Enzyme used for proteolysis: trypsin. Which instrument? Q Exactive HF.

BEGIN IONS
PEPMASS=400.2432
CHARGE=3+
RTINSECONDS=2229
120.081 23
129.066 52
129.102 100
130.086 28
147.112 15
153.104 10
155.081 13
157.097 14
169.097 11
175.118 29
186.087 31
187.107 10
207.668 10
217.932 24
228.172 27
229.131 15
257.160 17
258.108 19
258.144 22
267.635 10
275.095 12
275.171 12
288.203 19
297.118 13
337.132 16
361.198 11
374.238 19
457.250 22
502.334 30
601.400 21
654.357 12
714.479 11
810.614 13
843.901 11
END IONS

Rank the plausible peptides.
VGAGAELVKVQK (prob. 0.99)

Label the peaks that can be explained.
{"129.102": "a2", "186.087": "int(GAG)", "502.334": "y4", "130.086": "y1-NH3", "258.144": "y2-NH3", "601.400": "y5", "374.238": "y3", "258.108": "int(GAE)", "257.160": "y2-H2O", "147.112": "y1", "157.097": "b2", "275.171": "y2", "714.479": "y6"}